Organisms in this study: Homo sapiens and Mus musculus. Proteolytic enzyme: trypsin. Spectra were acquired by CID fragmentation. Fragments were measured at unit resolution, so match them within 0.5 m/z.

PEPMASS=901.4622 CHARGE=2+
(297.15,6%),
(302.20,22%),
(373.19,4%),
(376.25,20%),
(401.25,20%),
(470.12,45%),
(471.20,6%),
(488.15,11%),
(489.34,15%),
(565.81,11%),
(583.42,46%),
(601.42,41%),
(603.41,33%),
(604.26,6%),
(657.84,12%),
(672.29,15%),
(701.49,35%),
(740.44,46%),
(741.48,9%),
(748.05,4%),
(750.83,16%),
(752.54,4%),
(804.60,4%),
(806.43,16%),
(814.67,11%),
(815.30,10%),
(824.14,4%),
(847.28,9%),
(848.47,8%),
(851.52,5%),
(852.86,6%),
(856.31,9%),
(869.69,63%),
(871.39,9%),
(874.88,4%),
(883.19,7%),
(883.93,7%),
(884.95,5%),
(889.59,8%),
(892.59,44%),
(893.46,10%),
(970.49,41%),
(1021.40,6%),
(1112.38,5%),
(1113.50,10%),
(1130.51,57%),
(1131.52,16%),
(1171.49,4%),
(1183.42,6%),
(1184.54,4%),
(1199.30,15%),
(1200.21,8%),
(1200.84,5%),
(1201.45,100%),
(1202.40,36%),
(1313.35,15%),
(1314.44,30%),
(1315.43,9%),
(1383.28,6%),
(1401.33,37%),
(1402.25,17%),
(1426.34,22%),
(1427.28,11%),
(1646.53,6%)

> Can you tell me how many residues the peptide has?
13 residues long.

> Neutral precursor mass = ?
Using (m/z − 1.00728) × 2, the mass is 1800.910 Da.

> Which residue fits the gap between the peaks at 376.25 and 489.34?
Gap: 113.09 | Match: leucine or isoleucine (L/I) | Residue mass: 113.08

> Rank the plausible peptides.
(ac)-MQVSIAC(cam)TEHNLK(tmt) (confident, 99%)

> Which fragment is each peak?
ion	m/z
b2	302.20
a3	373.19
y1	376.25
b3	401.25
b4-H2O	470.12
b4	488.15
y2	489.34
y7(2+)	565.81
b5-H2O	583.42
y8(2+) or b5	601.42
y3	603.41
y3 iso1	604.26
y9(2+)	657.84
b6	672.29
y10(2+)	701.49
y4	740.44
y4 iso1	741.48
y11(2+)	750.83
b7-NH3 or y12(2+)	815.30
y5-H2O	851.52
y5	869.69
parent-H2O(2+)	892.59
y6	970.49
y7-H2O	1112.38
y7-NH3	1113.50
y7	1130.51
y7 iso1	1131.52
a10	1171.49
y8-H2O	1183.42
b10	1199.30
b10 iso1	1200.21
y8	1201.45
y8 iso1	1202.40
b11	1313.35
y9	1314.44
y9 iso1	1315.43

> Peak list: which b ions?
b2, b3, b4, b6, b10 and b11.

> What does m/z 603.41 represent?
Peak at m/z 603.41, assigned y3: the last 3 residues (NLK), charge 1+.